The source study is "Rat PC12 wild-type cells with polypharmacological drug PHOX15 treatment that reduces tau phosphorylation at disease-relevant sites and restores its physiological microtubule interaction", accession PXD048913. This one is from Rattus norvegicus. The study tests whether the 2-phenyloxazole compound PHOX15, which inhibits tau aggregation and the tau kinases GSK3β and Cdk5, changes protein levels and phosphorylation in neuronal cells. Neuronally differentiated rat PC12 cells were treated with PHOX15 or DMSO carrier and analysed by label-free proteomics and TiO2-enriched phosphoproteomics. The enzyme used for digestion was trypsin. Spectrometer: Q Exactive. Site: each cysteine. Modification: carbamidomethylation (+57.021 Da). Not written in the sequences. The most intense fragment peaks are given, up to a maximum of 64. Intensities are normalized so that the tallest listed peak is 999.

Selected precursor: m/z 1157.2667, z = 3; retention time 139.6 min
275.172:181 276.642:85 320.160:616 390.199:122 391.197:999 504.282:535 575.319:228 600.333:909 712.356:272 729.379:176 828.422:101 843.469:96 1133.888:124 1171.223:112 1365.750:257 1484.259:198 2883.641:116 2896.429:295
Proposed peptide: (carb)-YIAIASTTVETAEPEKEVEPALELLEPIDQK
Est. probability: 0.40
Other contenders: none found
Observed mass: 3468.778 Da
Peak identities: {"275.172": "y2", "320.160": "b2", "390.199": "y3", "391.197": "b3", "504.282": "b4", "575.319": "b5", "600.333": "y5", "712.356": "y6-17", "729.379": "y6", "1365.750": "y12", "1484.259": "b27^2+"}